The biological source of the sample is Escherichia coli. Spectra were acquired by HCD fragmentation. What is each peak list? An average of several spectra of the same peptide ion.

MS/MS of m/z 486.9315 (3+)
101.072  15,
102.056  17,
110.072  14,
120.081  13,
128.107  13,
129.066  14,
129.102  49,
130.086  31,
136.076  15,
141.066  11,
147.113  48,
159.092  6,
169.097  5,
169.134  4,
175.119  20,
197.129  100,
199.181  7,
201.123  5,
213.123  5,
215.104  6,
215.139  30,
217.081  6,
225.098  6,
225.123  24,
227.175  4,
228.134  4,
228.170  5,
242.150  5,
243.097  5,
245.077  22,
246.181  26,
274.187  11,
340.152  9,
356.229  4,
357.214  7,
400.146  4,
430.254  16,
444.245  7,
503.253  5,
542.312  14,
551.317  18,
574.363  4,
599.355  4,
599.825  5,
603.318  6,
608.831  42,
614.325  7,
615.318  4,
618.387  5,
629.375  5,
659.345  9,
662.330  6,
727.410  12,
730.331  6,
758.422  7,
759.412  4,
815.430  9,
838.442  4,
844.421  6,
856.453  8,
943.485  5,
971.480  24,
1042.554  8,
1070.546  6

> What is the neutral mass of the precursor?
1457.773 Da [(m/z − 1.00728) × 3].

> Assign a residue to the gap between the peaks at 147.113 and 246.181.
It works out to 99.068, which fits valine (V) (residue mass 99.068).

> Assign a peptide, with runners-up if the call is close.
{"ELDEIRESLQVK": 0.99}

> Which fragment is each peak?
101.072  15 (imm Q),
102.056  17 (a1),
110.072  14 (?),
120.081  13 (?),
128.107  13 (?),
129.066  14 (?),
129.102  49 (y1-H2O),
130.086  31 (y1-NH3),
136.076  15 (?),
141.066  11 (?),
147.113  48 (y1),
159.092  6 (?),
169.097  5 (?),
169.134  4 (?),
175.119  20 (?),
197.129  100 (?),
199.181  7 (?),
201.123  5 (?),
213.123  5 (?),
215.104  6 (?),
215.139  30 (a2),
217.081  6 (?),
225.098  6 (?),
225.123  24 (b2-H2O),
227.175  4 (?),
228.134  4 (?),
228.170  5 (y2-H2O),
242.150  5 (?),
243.097  5 (?),
245.077  22 (?),
246.181  26 (y2),
274.187  11 (?),
340.152  9 (b3-H2O),
356.229  4 (y3-H2O),
357.214  7 (y3-NH3),
400.146  4 (?),
430.254  16 (y7++),
444.245  7 (?),
503.253  5 (?),
542.312  14 (y9-H2O++),
551.317  18 (y9++),
574.363  4 (?),
599.355  4 (?),
599.825  5 (y10-H2O++),
603.318  6 (?),
608.831  42 (y10++),
614.325  7 (?),
615.318  4 (?),
618.387  5 (?),
629.375  5 (?),
659.345  9 (?),
662.330  6 (?),
727.410  12 (?),
730.331  6 (?),
758.422  7 (?),
759.412  4 (?),
815.430  9 (?),
838.442  4 (?),
844.421  6 (?),
856.453  8 (?),
943.485  5 (?),
971.480  24 (?),
1042.554  8 (?),
1070.546  6 (?)

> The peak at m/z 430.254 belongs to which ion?
That's y7++ at m/z 430.254, in other words the last 7 residues (RESLQVK), charge 2+.